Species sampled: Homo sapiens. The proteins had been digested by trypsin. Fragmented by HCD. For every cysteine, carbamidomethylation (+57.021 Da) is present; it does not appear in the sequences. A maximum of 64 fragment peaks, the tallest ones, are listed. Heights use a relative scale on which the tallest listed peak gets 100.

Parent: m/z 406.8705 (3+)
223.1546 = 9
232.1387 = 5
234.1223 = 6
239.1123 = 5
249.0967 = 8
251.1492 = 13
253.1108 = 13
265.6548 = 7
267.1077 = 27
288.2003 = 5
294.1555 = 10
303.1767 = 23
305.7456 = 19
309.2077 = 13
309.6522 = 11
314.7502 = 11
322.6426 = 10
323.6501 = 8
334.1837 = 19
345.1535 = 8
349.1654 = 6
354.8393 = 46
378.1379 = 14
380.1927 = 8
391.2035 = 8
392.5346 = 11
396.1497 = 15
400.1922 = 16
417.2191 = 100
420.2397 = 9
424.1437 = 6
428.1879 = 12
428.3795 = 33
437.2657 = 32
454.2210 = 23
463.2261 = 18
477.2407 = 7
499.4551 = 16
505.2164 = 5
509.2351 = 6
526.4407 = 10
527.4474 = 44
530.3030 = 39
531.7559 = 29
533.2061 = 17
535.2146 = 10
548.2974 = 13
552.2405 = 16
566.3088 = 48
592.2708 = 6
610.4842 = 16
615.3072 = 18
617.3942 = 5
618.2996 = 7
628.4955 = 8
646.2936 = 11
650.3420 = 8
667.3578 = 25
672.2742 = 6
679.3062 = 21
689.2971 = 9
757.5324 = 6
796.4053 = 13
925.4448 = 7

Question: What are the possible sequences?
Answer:
* (+43.01)-LHEEHINAGR | 0.99

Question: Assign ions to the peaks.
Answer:
ion	m/z
y2	232.1387
y5 2+	265.6548
b2	294.1555
y3	303.1767
y6 2+	334.1837
b5 2+	345.1535
y9 3+	354.8393
internal-HEE-H2O	378.1379
internal-EHI	380.1927
internal-HEE	396.1497
y4-NH3	400.1922
y4	417.2191
y8-H2O 2+	454.2210
y8 2+	463.2261
internal-EEHI	509.2351
y5	530.3030
y9 2+	531.7559
internal-HEEH	533.2061
b4	552.2405
y6	667.3578
b5	689.2971
y7	796.4053
y8	925.4448